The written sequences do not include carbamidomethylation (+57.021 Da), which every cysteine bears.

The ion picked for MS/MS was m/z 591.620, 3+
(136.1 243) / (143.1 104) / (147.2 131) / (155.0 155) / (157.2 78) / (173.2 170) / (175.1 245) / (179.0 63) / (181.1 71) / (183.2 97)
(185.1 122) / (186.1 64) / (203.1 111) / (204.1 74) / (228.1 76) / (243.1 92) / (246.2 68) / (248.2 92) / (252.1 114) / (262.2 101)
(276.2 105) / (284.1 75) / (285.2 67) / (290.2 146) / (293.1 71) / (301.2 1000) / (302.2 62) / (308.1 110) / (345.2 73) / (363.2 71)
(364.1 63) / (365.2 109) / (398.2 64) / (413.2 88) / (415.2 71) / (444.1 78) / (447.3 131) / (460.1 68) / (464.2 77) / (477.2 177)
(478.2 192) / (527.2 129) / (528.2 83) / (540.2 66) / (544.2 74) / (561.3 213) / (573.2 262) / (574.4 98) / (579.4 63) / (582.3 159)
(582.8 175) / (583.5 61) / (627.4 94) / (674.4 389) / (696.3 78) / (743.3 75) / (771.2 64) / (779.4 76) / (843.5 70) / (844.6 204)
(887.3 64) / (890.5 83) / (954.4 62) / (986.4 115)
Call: VTSHDSSTNGLINHYK
Certainty: 99%
Modified residues: none
Monoisotopic mass: 1771.8489 Da
Cleavages seen: 9 of 15
Protein: Glucose-6-phosphate isomerase (AB1Y20_002933, A0AB34JAH5)
Precursor neutral mass: 1771.838 Da
Order not shown by the fragments: V1-S3, H4-D5, S7-N9, H14-Y15
Peaks accounted for:
* 674.4 = y5
* 136.1 = Imm-Y
* 561.3 = y4
* 844.6 = y7
* 173.2 = a2
* 147.2 = y1
* 447.3 = y3
* 986.4 = b10
* 183.2 = b2-H2O
* 627.4 = b6
* 696.3 = b7-H2O
* 743.3 = y13^2+
* 293.1 = y2-NH3
* 540.2 = b5

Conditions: The material is from Prymnesium parvum. Experimental condition: strain: 12B1; material: lyophilized cell pellet; extract: tryptic peptides (urea/SDS lysate). Digestion protease: trypsin. These are HCD spectra acquired on Orbitrap Fusion. Low-resolution MS/MS; allow 0.5 m/z on fragment masses.